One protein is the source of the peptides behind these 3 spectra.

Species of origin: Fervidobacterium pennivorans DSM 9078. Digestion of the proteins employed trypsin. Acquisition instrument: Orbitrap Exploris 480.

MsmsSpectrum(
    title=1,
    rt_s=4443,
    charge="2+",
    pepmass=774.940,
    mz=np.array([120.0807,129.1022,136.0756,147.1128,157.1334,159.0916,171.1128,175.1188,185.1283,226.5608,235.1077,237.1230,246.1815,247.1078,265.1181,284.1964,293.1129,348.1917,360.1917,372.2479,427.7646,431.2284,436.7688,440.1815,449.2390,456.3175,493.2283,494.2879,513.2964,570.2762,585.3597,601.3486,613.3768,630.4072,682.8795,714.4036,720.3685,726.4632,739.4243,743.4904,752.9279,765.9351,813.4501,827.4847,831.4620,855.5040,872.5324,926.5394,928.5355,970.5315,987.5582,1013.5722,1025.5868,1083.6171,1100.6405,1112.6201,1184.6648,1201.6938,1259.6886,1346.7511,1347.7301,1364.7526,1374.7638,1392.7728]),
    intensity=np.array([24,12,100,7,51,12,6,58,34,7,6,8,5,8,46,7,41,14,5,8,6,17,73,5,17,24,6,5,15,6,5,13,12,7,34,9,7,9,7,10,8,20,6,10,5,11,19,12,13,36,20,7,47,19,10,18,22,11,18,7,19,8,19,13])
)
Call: AIYTIDELSVLRR [0.99]
Fragment assignments: 136.0756: imm(Y); 157.1334: a2; 175.1188: y1; 185.1283: b2; 237.1230: internal-YT-CO; 247.1078: internal-YT-H2O; 265.1181: internal-YT; 348.1917: b3; 372.2479: y6++; 427.7646: y7-H2O++; 431.2284: b4-H2O; 436.7688: y7++; 449.2390: b4; 493.2283: internal-YTID; 494.2879: y8++; 601.3486: y10++; 613.3768: y5-NH3; 630.4072: y5; 682.8795: y11++; 726.4632: y6-NH3; 739.4243: y12++; 743.4904: y6; 765.9351: precursor-H2O++; 855.5040: y7-NH3; 872.5324: y7; 970.5315: y8-NH3; 987.5582: y8; 1083.6171: y9-NH3; 1100.6405: y9; 1184.6648: y10-NH3; 1201.6938: y10; 1346.7511: y11-H2O; 1347.7301: y11-NH3; 1364.7526: y11; 1374.7638: b12

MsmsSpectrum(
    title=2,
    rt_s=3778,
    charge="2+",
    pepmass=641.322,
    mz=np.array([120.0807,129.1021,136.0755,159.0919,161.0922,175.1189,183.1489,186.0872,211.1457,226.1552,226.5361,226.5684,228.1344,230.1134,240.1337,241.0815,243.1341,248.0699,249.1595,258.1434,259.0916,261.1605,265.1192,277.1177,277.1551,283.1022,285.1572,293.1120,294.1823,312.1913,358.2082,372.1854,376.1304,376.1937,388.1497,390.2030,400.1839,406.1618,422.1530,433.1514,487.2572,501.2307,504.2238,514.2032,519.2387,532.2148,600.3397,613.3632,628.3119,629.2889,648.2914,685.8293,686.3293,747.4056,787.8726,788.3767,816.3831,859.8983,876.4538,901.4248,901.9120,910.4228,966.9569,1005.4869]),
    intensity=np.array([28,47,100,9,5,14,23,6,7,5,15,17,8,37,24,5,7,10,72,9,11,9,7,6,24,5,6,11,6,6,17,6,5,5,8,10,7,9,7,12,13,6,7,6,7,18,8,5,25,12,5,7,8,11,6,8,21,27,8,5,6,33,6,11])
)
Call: LYEEFLEKPN [0.99]
Fragment assignments: 120.0807: imm(F); 136.0755: imm(Y); 230.1134: y2; 249.1595: a2; 277.1551: b2; 358.2082: y3; 388.1497: internal-EEF-H2O; 390.2030: internal-EFL; 406.1618: internal-EEF; 487.2572: y4; 600.3397: y5; 747.4056: y6; 876.4538: y7; 1005.4869: y8

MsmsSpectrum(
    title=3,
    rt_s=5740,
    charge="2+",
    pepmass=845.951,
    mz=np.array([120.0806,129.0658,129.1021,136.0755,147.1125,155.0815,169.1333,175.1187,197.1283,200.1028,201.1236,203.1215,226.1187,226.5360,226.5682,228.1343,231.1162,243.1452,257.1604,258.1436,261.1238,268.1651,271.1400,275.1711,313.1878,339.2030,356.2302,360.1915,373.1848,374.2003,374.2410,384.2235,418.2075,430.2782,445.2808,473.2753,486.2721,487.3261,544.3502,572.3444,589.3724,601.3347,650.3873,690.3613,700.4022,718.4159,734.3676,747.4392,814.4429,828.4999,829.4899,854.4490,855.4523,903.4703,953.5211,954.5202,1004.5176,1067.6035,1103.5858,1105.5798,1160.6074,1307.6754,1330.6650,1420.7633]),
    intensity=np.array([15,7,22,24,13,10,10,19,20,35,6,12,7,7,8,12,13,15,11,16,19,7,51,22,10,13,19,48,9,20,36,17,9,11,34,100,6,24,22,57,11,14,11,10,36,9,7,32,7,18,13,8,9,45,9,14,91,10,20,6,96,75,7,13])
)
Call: GAAALFGVTGGVMEAALR [0.99]
Fragment assignments: 120.0806: imm(F); 129.0658: b2; 175.1187: y1; 200.1028: b3; 243.1452: a4; 258.1436: internal-GVT; 271.1400: b4; 356.2302: a5; 384.2235: b5; 430.2782: y4; 690.3613: y6; 903.4703: y9; 1004.5176: y10; 1103.5858: y11; 1160.6074: y12; 1307.6754: y13; 1420.7633: y14

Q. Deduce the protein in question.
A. Hydrogenase, Fe-only (Ferpe_0292, H9UA90).

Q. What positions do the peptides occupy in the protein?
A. GAAALFGVTGGVMEAALR (413-430), AIYTIDELSVLRR (525-537), LYEEFLEKPN (547-556).

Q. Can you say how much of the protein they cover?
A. They cover 7% of the protein, 41 of its 588 residues.